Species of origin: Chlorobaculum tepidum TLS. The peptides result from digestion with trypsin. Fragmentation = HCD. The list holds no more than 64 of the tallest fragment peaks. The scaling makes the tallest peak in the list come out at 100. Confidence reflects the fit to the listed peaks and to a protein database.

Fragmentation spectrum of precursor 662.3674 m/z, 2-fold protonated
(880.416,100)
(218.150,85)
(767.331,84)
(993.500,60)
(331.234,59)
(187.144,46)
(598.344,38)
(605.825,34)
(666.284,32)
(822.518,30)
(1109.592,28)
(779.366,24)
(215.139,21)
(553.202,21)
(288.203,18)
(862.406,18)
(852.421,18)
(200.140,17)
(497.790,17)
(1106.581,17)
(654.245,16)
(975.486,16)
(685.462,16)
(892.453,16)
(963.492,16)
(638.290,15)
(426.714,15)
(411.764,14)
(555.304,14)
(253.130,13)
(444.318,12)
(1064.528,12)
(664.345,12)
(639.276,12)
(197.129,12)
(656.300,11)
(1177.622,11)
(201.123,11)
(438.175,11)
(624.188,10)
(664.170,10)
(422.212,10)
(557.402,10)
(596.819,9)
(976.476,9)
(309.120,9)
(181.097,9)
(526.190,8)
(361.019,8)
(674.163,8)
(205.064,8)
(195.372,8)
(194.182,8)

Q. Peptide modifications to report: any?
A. Nope.

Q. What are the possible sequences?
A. LTDGDHQIILAK
Posterior probability: 99%

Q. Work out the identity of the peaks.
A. 187.144 -> a2, 197.129 -> b2-H2O, 200.140 -> y2-H2O, 201.123 -> y2-NH3, 215.139 -> b2, 218.150 -> y2, 331.234 -> y3, 411.764 -> y7^2, 438.175 -> internal GDHQ, 444.318 -> y4, 497.790 -> y9^2, 555.304 -> y10^2, 557.402 -> y5, 596.819 -> y11-H2O^2, 605.825 -> y11^2, 639.276 -> b6, 685.462 -> y6, 767.331 -> b7, 822.518 -> y7, 852.421 -> a8, 862.406 -> b8-H2O, 880.416 -> b8, 975.486 -> b9-H2O, 976.476 -> b9-NH3, 993.500 -> b9, 1106.581 -> b10, 1109.592 -> y10, 1177.622 -> b11

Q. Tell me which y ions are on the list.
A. y2, y3, y4, y5, y6, y7, y9, y10 and y11.